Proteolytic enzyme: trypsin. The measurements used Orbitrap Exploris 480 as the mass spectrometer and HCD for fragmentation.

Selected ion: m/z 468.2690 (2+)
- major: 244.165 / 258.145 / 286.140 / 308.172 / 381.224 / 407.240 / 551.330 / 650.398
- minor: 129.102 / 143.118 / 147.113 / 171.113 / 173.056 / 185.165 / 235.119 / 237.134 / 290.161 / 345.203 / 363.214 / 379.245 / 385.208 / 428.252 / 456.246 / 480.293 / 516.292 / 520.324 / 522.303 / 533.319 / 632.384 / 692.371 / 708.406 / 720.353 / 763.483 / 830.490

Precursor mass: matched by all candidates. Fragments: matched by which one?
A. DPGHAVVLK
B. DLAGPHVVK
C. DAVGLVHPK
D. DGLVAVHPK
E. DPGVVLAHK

Candidate D.

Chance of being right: 99%
Assigned peaks: {"129.102": "y_1-H2O+", "143.118": "int. GL-CO", "147.113": "y_1+", "171.113": "int. GL", "173.056": "b_2+", "235.119": "int. HP", "237.134": "int. VH", "244.165": "y_2+", "258.145": "a_3+", "286.140": "b_3+", "308.172": "int. AVH", "363.214": "y_3-H2O+", "381.224": "y_3+", "385.208": "b_4+", "407.240": "int. VAVH", "428.252": "a_5+", "456.246": "b_5+", "480.293": "y_4+", "551.330": "y_5+", "650.398": "y_6+", "692.371": "b_7+", "763.483": "y_7+"}